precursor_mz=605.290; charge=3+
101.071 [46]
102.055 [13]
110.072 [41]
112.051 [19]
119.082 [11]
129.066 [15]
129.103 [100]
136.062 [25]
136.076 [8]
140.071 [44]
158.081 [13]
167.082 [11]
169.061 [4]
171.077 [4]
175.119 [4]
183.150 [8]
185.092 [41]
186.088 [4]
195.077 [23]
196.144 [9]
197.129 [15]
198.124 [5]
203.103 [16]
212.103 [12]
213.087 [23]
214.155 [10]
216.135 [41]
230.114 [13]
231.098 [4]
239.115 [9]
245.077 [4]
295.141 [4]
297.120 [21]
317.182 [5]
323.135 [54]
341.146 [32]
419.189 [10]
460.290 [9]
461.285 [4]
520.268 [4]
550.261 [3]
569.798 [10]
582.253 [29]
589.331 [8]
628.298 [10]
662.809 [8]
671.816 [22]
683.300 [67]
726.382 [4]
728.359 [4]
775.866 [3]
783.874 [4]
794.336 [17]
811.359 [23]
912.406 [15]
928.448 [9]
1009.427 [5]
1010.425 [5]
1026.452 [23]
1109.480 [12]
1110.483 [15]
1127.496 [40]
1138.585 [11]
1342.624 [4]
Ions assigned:
| m/z | ion |
|---|---|
| 419.189 | y3 |
| 582.253 | y4 |
| 683.300 | y5 |
| 811.359 | y6 |
| 912.406 | y7 |
| 1026.452 | y8 |
| 1127.496 | y9 |
| 628.298 | y10^2+ |
| 1342.624 | y11 |
| 671.816 | y11^2+ |
| 728.359 | y12^2+ |
| 231.098 | b2 |
| 245.077 | y2-H2O |
| 794.336 | y6-NH3 |
| 1009.427 | y8-NH3 |
| 1109.480 | y9-H2O |
| 662.809 | y11-H2O^2+ |
| 783.874 | y13-NH3^2+ |
| 213.087 | b2-H2O |
| 341.146 | b3-H2O |
| 102.055 | a1 |
| 203.103 | a2 |
| 317.182 | int SKT |
| 550.261 | int TYRE |
| 101.071 | imm. Q |
| 136.076 | imm. Y |
| 1010.425 | y8-NH3 iso1 |
| 1110.483 | y9-H2O iso1 |
Top candidate: ETQISKTNTQTYREN(+0.98) (0.99)
Calculated monoisotopic mass: 1812.8490 Da
Bond coverage: 11 of 14
Precursor neutral mass: 1812.848 Da

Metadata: Origin (species): Homo sapiens. The study asks why the celiac disease associated HLA-DQ variants DQ2.5, DQ2.2 and DQ7.5 carry different disease risks by comparing the self-peptides they present. HLA-DQ molecules were affinity purified from nine EBV-transformed B-lymphoblastoid cell lines, three per DQ type, and the bound peptides were eluted. Each cell line had two biological experiments, each run in triplicate by LC-MS/MS, for label-free relative quantification and binding motif analysis. The sample: strain: EBV-transformed B-lymphoblastoid cell line; material: cells; medium: RPMI with 10% fetal calf serum; extract: HLA-DQ bound peptides, anti-DQ affinity purification and acid elution; method: nano-LC C18, Q Exactive data-dependent acquisition, positive mode. How were the ions fragmented? By HCD.